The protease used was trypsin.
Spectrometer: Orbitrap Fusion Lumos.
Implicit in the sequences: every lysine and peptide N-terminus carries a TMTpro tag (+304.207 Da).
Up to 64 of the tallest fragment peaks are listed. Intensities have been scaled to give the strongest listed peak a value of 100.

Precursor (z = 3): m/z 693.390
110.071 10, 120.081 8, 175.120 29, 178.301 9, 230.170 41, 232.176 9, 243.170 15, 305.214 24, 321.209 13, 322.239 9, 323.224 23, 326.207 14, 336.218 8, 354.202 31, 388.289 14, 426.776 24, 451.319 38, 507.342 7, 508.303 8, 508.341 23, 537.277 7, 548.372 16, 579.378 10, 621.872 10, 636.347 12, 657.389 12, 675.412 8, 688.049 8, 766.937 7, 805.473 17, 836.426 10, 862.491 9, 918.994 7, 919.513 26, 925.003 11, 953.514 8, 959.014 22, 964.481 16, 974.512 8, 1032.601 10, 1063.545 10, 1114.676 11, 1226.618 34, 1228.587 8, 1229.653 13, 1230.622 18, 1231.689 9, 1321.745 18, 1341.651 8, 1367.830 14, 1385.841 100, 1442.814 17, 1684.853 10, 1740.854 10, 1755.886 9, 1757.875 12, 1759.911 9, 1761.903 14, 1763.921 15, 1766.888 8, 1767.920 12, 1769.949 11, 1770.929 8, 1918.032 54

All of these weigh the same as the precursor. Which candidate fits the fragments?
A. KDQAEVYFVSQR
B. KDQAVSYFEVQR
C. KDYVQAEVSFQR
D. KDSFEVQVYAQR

KDYVQAEVSFQR, listed as C. b and y ions with a match: 6 for A, 4 for B, 14 for C and 7 for D.

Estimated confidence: 99%
Peaks accounted for: 120.081 immonium F, 175.120 y1, 305.214 tag ion, 426.776 b2++, 508.303 b3++, 537.277 y4, 621.872 b5++, 636.347 y5, 657.389 b6++, 836.426 y7, 964.481 y8, 1063.545 y9, 1114.676 b4, 1226.618 y10, 1341.651 y11, 1442.814 b7